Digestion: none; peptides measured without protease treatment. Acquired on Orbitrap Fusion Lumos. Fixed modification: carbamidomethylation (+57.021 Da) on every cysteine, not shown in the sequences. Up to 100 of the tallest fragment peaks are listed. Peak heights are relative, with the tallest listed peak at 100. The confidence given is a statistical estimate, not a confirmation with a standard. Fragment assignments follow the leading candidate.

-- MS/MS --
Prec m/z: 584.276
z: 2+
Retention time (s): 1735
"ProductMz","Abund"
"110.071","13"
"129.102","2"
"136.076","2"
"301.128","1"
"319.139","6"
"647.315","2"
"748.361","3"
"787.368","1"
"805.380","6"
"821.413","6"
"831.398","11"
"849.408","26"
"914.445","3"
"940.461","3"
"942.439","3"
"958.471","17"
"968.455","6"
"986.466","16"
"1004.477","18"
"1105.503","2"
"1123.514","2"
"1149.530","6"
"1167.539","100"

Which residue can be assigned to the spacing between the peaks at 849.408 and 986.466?
The match is histidine (H): gap 137.058, residue mass 137.059.

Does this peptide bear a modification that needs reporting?
Modifications to report: none.

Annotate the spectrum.
- imm(H), 110.071
- imm(Y), 136.076
- y2-H2O, 301.128
- y2, 319.139
- b5, 647.315
- b6, 748.361
- a7, 821.413
- b7-H2O, 831.398
- b7, 849.408
- a8, 958.471
- b8-H2O, 968.455
- b8, 986.466
- y8, 1004.477
- precursor, 1167.539

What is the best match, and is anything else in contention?
YPRTETTHY
Posterior probability: 99%

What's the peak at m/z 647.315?
Identity of m/z 647.315: b5 - the first 5 residues (YPRTE), charge 1+.

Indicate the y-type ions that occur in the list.
y2 and y8.